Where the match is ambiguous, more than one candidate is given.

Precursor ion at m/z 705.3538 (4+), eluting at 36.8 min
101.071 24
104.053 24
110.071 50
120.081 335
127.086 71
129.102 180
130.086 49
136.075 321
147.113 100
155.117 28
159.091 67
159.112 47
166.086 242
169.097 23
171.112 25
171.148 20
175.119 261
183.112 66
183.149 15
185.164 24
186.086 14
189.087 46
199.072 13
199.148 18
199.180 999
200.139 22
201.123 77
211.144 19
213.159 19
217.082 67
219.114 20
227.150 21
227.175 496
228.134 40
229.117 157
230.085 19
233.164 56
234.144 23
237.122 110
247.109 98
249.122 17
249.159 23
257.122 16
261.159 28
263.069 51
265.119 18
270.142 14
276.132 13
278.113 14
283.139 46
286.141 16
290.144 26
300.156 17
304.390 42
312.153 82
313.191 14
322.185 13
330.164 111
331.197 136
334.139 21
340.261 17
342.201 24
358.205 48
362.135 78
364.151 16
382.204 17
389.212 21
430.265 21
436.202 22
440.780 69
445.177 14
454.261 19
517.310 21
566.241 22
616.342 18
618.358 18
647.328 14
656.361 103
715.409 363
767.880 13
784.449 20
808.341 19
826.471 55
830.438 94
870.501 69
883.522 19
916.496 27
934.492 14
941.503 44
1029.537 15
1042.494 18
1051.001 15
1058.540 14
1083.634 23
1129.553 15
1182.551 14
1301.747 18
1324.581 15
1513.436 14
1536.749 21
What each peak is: y1 +R (175.119), y2 +D (290.144), y3 +V (389.212), y4 +K (517.310), y5 +T (618.358), y6 +P (715.409), y6²⁺ (358.205), y7 +D (830.438), y9 +GK[Carbamyl] (1058.540), y15²⁺ (767.880), y23²⁺ (1182.551), b2 +II (227.175), b3 +I (340.261), b11-H2O (1129.553), a2 (199.180), internal GGA (186.086), internal DT-CO (189.087), internal DT-H2O (199.072), internal ID-CO (201.123), internal DT (217.082), internal AF (219.114), internal ID (229.117), internal TY-CO (237.122), internal TY-H2O (247.109), internal TY (265.119), internal GAF (276.132), internal YGG (278.113), internal IDT-H2O (312.153), internal IDT (330.164), internal IID (342.201), H immonium (110.071), F immonium (120.081), Y immonium (136.075), W immonium (159.091)
Possible identities: {"IIIDTYGGWGAHGGGAFSGK[Carbamyl]DPTKVDR": "unlikely, 35%"}

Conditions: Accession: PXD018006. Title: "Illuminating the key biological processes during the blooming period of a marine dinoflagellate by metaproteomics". The sample under study is from Prorocentrum donghaiense. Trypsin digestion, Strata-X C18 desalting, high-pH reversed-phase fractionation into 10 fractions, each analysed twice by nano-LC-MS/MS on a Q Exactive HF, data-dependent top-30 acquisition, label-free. Recorded for this sample: material: cells (field phytoplankton); setting: coastal sea, dinoflagellate bloom area; extract: tryptic peptides, high-pH reversed-phase fraction. The digest was prepared with trypsin. The instrument in this experiment was Q Exactive HF; ions were fragmented by HCD.